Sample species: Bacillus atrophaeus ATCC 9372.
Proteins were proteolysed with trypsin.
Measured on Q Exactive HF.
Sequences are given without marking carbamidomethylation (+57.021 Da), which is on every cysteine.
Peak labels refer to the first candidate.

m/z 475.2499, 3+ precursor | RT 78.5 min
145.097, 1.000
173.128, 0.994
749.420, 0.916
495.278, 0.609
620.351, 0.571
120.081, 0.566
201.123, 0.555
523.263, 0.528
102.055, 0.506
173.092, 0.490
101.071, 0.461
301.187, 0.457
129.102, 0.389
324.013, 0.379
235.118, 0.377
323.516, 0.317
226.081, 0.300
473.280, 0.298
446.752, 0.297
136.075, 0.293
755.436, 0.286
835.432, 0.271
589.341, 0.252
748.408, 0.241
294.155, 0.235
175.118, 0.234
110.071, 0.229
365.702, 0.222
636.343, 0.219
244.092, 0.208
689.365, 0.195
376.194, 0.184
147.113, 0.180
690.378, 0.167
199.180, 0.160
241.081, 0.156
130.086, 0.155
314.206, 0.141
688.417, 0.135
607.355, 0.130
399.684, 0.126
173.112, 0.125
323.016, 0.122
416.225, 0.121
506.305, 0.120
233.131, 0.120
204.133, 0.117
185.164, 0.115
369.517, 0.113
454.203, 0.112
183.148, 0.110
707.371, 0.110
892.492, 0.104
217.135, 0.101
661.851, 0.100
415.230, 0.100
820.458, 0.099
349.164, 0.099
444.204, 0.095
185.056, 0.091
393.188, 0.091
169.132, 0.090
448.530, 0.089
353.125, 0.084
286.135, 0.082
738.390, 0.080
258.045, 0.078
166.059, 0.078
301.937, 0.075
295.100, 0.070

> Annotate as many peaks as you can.
110.071  imm H
120.081  imm F
129.102  y1-H2O
130.086  y1-NH3
145.097  a2
147.113  y1
173.092  b2
204.133  y2
301.187  y3
349.164  internal PHN
415.230  y4
446.752  y8^2
495.278  y9^2
661.851  y12^2
755.436  y7
892.492  y8

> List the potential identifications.
TAFDPHNILNPGK - 0.99
Looks chimeric with: TVLIFGGSR/2 at m/z 475.28, with y1 175.118, b2 201.123, b3 314.206, y4 376.194, y5 523.263, y6 636.343